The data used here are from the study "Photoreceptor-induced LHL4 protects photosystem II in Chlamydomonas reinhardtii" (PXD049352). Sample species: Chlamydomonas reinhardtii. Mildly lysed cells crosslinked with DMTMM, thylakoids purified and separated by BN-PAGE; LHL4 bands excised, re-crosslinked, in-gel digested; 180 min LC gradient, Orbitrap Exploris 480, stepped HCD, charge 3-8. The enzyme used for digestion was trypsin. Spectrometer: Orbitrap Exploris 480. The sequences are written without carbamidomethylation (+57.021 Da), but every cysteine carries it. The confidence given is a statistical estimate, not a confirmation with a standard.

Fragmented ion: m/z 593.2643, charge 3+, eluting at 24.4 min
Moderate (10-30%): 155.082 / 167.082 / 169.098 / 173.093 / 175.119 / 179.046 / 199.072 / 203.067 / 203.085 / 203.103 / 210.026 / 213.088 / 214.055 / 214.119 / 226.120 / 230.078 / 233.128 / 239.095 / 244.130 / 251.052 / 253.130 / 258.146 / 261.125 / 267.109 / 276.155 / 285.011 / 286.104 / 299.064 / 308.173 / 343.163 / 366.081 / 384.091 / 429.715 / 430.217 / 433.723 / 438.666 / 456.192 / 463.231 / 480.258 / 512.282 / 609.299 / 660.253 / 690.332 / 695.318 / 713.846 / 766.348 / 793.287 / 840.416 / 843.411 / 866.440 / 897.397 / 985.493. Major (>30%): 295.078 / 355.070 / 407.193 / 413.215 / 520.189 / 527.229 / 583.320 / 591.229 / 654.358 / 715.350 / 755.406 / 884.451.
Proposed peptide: M(+15.99)M(+15.99)GPAASDTETAAVHEK (near certain, 99%)
Modified residues: oxidation on M1 and oxidation on M2; Molecular formula: C71H116N20O29S2; Calculated monoisotopic mass: 1776.7659 Da; Error: +2.9 ppm; Matched intensity: 55%; Bonds covered: 12 of 16; Precursor neutral mass: 1776.771 Da
Fragment matches: 155.08 [internal GP], 169.10 [internal PA], 173.09 [internal TA], 203.07 [internal SD], 226.12 [internal GPA], 244.13 [internal TAA], 258.15 [y2-H2O], 267.11 [internal HE], 276.16 [y2], 295.08 [b2], 308.17 [internal AVH], 413.22 [y3], 433.72 [y8-H2O^2+], 456.19 [b5-CH4SO], 512.28 [y4], 520.19 [b5], 527.23 [b6-CH4SO], 583.32 [y5], 591.23 [b6], 654.36 [y6], 660.25 [b7-H2O], 713.85 [y14^2+], 755.41 [y7], 793.29 [b8], 866.44 [y8-H2O], 884.45 [y8], 985.49 [y9]